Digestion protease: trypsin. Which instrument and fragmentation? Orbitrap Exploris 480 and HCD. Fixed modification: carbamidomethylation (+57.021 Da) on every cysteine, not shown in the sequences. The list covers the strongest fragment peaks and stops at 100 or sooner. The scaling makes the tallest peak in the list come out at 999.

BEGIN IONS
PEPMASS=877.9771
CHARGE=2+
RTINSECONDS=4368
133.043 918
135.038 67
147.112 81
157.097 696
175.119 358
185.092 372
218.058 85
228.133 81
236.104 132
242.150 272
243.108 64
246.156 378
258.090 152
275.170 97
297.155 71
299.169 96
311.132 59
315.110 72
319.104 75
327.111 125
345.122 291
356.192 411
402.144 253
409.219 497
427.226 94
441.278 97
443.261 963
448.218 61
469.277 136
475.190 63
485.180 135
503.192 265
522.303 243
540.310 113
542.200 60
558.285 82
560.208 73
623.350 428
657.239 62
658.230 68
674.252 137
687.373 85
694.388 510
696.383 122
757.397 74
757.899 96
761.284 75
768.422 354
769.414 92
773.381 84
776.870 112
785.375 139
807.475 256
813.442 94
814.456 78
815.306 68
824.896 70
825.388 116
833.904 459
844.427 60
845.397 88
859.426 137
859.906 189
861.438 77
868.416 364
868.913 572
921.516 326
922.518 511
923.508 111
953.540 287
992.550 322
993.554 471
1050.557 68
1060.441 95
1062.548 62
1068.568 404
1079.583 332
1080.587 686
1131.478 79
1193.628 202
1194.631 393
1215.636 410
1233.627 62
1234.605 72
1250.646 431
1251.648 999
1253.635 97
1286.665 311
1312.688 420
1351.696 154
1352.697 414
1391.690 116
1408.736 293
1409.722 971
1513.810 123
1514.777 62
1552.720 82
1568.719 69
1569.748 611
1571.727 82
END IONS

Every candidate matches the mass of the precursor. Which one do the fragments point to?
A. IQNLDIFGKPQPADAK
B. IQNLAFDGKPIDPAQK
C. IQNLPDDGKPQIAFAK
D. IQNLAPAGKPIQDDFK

B; IQNLAFDGKPIDPAQK.

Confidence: very high, 99%
Ions assigned: y1 (147.112); b2 (242.150); y2 (275.170); PAQ internal (297.155); NLA internal (299.169); b3 (356.192); QNLA internal (427.226); a4 (441.278); y4 (443.261); FDGK internal (448.218); b4 (469.277); b5-H2O (522.303); b5 (540.310); y5 (558.285); b6 (687.373); y14++ (757.397); y14++ iso1 (757.899); y7 (768.422); b7-NH3 (785.375); b8 (859.426); y9 (953.540); y10-H2O (1050.557); y10 (1068.568); y11 (1215.636); y12 (1286.665); b12 (1312.688); b13 (1409.722); y14 (1513.810)
Probably co-isolated: SPCGTGNSANLATLYAR, 2+, precursor 876.92. Ions: y1 (175.119); b2 (185.092); y2 (246.156); b3 (345.122); b4 (402.144); y3 (409.219); b5 (503.192); b6 (560.208); y5 (623.350); b7 (674.252); y6 (694.388); b8 (761.284); y7 (807.475); y8 (921.516); y9 (992.550); y10 (1079.583); y11 (1193.628); y12 (1250.646); y13 (1351.696)